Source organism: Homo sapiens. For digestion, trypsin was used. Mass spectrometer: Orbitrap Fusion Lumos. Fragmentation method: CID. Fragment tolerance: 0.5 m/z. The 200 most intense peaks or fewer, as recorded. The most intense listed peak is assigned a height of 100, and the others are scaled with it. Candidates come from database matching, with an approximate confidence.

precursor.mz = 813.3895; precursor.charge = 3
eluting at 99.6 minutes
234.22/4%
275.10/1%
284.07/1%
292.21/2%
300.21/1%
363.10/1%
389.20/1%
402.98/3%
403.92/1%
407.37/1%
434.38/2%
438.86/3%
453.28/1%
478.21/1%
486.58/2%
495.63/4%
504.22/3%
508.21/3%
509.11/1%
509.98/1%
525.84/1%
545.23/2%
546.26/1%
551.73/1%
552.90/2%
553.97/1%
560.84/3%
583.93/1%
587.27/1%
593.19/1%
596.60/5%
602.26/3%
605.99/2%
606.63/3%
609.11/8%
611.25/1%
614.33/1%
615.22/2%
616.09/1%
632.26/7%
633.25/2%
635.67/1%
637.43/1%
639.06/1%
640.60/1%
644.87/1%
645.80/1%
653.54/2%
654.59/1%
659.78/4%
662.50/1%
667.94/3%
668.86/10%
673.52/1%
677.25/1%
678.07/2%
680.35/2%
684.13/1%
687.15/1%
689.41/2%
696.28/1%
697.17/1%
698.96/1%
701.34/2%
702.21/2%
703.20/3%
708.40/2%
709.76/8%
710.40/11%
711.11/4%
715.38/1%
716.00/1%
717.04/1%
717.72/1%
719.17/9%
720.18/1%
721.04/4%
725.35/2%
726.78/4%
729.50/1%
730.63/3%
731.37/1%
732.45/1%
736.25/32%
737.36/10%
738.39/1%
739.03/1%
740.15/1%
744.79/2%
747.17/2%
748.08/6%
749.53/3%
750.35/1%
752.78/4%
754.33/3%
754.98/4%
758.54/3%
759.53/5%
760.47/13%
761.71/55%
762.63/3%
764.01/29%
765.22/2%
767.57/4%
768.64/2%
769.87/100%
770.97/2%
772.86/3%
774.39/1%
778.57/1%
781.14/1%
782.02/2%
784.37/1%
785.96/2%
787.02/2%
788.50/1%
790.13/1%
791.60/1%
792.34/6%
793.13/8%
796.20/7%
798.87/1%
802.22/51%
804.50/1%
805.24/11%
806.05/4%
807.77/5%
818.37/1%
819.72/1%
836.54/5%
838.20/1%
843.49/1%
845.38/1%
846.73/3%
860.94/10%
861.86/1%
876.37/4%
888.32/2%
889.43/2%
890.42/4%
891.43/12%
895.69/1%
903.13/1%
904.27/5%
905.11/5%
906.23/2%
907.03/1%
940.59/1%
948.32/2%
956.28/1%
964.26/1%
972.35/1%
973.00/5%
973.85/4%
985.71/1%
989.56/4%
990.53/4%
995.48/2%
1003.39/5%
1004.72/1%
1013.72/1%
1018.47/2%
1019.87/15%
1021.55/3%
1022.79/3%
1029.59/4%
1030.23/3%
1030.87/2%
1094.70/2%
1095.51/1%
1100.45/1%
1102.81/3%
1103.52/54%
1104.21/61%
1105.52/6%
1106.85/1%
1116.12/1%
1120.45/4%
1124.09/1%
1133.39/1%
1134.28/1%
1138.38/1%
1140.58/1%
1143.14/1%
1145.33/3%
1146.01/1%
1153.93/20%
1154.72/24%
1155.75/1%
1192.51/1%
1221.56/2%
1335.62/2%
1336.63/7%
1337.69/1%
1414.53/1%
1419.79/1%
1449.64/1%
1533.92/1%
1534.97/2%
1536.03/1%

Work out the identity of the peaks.
632.26 y5, 719.17 y6, 805.24 b6, 876.37 b7, 989.56 b8, 1104.21 b9, 709.76 b12++, 1029.59 b17++, 1103.52 b18++, 1153.93 b19++, 633.25 y5 M+1, 720.18 y6 M+1, 806.05 b6 M+1

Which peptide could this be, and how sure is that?
[+304.2071]-EGSGIGAIDSNLDWSHNFTN (confident)